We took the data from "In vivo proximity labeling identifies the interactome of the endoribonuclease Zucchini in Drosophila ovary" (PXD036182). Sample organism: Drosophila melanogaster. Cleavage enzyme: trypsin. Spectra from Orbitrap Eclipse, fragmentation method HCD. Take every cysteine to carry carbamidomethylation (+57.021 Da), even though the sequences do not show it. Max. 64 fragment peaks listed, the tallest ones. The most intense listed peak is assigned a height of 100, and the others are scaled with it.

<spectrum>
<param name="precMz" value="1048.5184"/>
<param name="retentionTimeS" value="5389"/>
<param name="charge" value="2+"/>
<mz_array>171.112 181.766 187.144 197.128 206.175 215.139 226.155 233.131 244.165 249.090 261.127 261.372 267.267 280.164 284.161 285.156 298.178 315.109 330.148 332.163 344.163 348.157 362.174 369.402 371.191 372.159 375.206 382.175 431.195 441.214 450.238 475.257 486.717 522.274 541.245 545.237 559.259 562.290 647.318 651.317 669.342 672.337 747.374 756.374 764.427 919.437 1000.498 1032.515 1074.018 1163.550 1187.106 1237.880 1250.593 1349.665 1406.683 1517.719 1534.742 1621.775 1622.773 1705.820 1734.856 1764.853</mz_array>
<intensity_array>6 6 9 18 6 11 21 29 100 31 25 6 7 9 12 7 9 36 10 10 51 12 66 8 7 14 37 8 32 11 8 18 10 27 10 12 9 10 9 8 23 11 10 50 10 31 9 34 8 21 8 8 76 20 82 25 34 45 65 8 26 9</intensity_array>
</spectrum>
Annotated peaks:
m/z 244.165: y2 +PK
m/z 375.206: y3 +M
m/z 522.274: y4 +F
m/z 669.342: y5 +F
m/z 756.374: y6 +S
m/z 919.437: y7 +Y
m/z 1032.515: y8 +L
m/z 1250.593: y10 +SM
m/z 1349.665: y11 +V
m/z 1406.683: y12 +G
m/z 1534.742: y13 +Q
m/z 1621.775: y14 +S
m/z 1734.856: y15 +L
m/z 215.139: b2 +IT
m/z 362.174: b3 +M(+15.99)
m/z 475.257: b4 +L
m/z 562.290: b5 +S
m/z 747.374: b7 +QG
m/z 226.155: y2-H2O
m/z 1517.719: y13-NH3
m/z 197.128: b2-H2O
m/z 298.178: b3-CH4SO
m/z 344.163: b3-H2O
m/z 672.337: b6-H2O
m/z 187.144: a2
m/z 233.131: internal-M(+15.99)L-CO
m/z 249.090: internal-TM(+15.99)
m/z 261.127: internal-M(+15.99)L
m/z 285.156: internal-QGV
m/z 330.148: internal-M(+15.99)LS-H2O
m/z 332.163: internal-SML
m/z 348.157: internal-M(+15.99)LS
m/z 382.175: internal-SFF
m/z 545.237: internal-YSFF
m/z 1622.773: y14+i
Leading candidate: ITM(+15.99)LSQGVSMLYSFFMPK (confident)
Modified residues: oxidation on M3
Chemical formula: C96H150N20O26S3
Explained intensity: 78%
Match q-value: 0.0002
From protein: E1 ubiquitin-activating enzyme (Uba1, Q8T0L3)
Observed mass: 2095.022 Da